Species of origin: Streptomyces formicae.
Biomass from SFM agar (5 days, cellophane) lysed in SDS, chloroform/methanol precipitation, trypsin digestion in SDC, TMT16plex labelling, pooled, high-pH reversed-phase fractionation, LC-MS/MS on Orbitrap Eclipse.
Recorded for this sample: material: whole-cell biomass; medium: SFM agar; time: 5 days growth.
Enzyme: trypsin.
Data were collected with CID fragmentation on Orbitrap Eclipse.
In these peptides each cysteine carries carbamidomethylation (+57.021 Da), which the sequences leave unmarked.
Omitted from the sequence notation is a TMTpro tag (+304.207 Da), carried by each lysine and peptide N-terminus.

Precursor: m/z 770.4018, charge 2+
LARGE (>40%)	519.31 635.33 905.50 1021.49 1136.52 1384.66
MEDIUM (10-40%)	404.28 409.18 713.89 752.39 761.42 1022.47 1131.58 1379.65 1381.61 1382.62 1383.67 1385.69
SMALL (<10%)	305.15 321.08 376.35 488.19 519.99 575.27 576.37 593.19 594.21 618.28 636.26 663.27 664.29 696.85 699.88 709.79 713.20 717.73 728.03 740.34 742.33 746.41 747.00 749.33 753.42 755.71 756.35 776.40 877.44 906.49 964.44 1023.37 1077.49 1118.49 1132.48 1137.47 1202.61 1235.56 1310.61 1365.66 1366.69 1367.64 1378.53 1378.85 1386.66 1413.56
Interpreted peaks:
| m/z | ion |
|---|---|
| 635.33 | y5 |
| 877.44 | y7 |
| 964.44 | y8 |
| 1021.49 | y9 |
| 1136.52 | y10 |
| 404.28 | b1 |
| 519.31 | b2 |
| 905.50 | b6 |
| 1131.58 | b8 |
| 1202.61 | b9 |
| 1365.66 | b10 |
| 618.28 | y5-17 |
| 1118.49 | y10-18 |
| 761.42 | p-18^2 |
| 906.49 | b6 isotope |
Call: VDGSLEPEAYR - near certain
Modified residues: only the fixed ones
Elemental formula: C61[13C]7H107N15[15N]2O23
Mass error: -0.7 ppm
Share of listed intensity explained: 53%
Cleavages seen: 8 of 10
Protein: beta-N-acetylhexosaminidase (KY5_3101c, A0A291Q8U4)
Measured neutral mass: 1538.789 Da
Stretches of unproven order: L5-E6, P7-E8